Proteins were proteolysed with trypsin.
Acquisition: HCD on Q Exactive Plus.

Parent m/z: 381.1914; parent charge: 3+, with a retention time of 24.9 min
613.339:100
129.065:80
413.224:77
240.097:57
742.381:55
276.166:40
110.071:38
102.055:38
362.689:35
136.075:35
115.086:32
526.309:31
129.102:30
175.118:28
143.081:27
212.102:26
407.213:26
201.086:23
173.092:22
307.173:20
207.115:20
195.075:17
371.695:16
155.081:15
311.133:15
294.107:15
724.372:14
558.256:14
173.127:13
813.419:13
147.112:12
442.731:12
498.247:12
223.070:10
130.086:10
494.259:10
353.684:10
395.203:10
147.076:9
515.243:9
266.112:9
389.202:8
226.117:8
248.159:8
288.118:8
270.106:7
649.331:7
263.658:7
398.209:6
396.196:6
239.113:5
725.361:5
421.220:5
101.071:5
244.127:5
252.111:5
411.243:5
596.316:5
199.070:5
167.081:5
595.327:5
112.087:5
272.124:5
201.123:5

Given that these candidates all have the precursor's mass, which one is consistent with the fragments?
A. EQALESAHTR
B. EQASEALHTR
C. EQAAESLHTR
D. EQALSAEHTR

C
The counts of b and y ions that match are 7 for A, 9 for B, 13 for C and 7 for D.

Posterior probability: 99%
Identified fragments:
101.071,immonium Q
102.055,a1
110.071,immonium H
112.087,immonium R-NH3
115.086,int AA-CO
143.081,int AA
173.092,int AE-CO
173.127,int SL-CO
175.118,y1
201.086,int AE
201.123,int SL
207.115,y3++
239.113,int HT
240.097,b2-H2O
263.658,y4++
270.106,int AES-H2O
272.124,int AAE
276.166,y2
288.118,int AES
307.173,y5++
311.133,b3-H2O
362.689,y6-H2O++
371.695,y6++
396.196,y3-NH3
398.209,y7-H2O++
407.213,y7++
413.224,y3
442.731,y8++
498.247,y9-NH3++
526.309,y4
595.327,y5-H2O
596.316,y5-NH3
613.339,y5
724.372,y6-H2O
725.361,y6-NH3
742.381,y6
813.419,y7